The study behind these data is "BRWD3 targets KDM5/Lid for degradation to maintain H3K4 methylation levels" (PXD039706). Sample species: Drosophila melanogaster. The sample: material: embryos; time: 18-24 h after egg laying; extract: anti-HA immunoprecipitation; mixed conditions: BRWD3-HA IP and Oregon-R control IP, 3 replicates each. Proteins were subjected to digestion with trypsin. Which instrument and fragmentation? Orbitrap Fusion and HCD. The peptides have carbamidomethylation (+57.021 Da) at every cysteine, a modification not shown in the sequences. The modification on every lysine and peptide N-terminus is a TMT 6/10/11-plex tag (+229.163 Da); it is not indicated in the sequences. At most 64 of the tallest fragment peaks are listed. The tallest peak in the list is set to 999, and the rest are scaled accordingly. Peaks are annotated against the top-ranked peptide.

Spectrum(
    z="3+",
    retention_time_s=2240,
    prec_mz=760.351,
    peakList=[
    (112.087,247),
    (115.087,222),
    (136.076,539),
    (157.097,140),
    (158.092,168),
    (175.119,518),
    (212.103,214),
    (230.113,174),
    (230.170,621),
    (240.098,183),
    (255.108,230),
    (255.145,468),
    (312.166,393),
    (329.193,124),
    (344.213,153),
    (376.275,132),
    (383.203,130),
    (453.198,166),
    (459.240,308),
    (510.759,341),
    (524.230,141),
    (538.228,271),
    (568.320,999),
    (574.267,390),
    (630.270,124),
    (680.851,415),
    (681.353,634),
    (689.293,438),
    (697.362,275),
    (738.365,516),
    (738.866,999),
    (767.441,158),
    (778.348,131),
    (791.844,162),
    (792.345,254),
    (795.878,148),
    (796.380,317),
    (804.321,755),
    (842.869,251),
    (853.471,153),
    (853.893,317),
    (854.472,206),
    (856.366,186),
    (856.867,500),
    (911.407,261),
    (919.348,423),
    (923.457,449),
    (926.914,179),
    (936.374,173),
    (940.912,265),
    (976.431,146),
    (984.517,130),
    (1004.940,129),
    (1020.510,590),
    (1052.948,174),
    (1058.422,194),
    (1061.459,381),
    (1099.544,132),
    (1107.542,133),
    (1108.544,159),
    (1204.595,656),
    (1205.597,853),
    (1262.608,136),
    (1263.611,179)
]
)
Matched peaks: y1 +R = 175.119, y3 +GP = 329.193, y6 +PAA = 568.320, y7 +E = 697.362, y9 +PE = 923.457, y10 +P = 1020.510, y10^2+ = 510.759, y11 +S = 1107.542, y12 +P = 1204.595, y13^2+ +R = 680.851, y14^2+ +D = 738.365, y15^2+ +D = 795.878, b1 +N = 344.213, b2 +D = 459.240, b3 +D = 574.267, b4 +D = 689.293, b5 +D = 804.321, b6 +D = 919.348, b7^2+ +R = 538.228, b9^2+ +PS = 630.270, b12^2+ +PPE = 791.844, b13^2+ +E = 856.366, y1-17 = 158.092, y2-17 = 255.145, y3-17 = 312.166, y4-17 = 383.203, b7-17 = 1058.422, internal-PPEE = 453.198, imm R-17 = 112.087, intact tag = 230.170, y13^2+ isotope = 681.353, b12^2+ isotope = 792.345, y11 isotope = 1108.544, y12 isotope = 1205.597
Ranking:
1) NDDDDDRPSPPEEPAAGPR, probability 99%
Modifications: only the fixed ones
Backbone bonds with an ion: 14 of 18
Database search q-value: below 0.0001
Source protein: Proteasome subunit alpha type-1 (Prosalpha6, P12881)
Location: 249-267
Residues whose order the peaks leave open: P11-E12, P14-A16, G17-P18